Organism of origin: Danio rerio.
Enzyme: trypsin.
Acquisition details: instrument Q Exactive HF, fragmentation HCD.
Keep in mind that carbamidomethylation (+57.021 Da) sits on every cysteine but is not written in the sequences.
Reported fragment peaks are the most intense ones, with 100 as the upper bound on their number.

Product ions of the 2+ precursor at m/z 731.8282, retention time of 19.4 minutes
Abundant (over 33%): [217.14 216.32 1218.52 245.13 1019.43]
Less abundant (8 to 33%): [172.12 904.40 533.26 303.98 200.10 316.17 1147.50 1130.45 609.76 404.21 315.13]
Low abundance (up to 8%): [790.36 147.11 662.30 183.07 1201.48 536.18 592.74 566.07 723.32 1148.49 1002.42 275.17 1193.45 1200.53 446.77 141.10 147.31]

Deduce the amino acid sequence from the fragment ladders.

At charge 2+, a precursor m/z of 731.8282 gives a neutral mass of 1461.642 Da.

y ladder as read from the C-terminus, with water plus a proton (19.018) as the base:
y1 147.11: +128.09 = K
y2 275.17: +128.06 = Q
y3 404.21: +129.04 = E
y4 533.26: +129.05 = E
y5 662.30: +129.04 = E
y6 790.36: +128.06 = Q
y7 904.40: +114.04 = N
y8 1019.43: +115.03 = D
y10 1218.52: +199.09 = a gap (could be A + Q, in either order)
Subtracting the last y ion from MH+: 244.13 = a gap (could be F + P, or L/I + M, in either order)

b ladder as read from the N-terminus, with a proton (1.007) as the base:
b2 245.13: +244.12 = a gap (could be F + P, or L/I + M, in either order)
b3 316.17: +71.04 = A

Between the cleavages of b 316.17 and y 1019.43, by the precursor mass: 128.06 = Q

So far the sequence reads {244.12}AQDNQEEEQK, with masses in place of the unread parts.

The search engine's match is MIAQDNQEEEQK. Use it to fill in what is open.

244.12 Da is MI, whose residues add up to 244.125.
Total: 1461.641 Da calculated, 1461.642 Da from the precursor.

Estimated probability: 0.99
Annotated peaks:
  147.11 y1
  200.10 internal AQ
  217.14 a2
  245.13 b2
  275.17 y2
  315.13 internal AQD
  316.17 b3
  404.21 y3
  533.26 y4
  609.76 y10(2+)
  662.30 y5
  790.36 y6
  904.40 y7
  1019.43 y8
  1130.45 y9-NH3
  1200.53 y10-H2O
  1201.48 y10-NH3
  1218.52 y10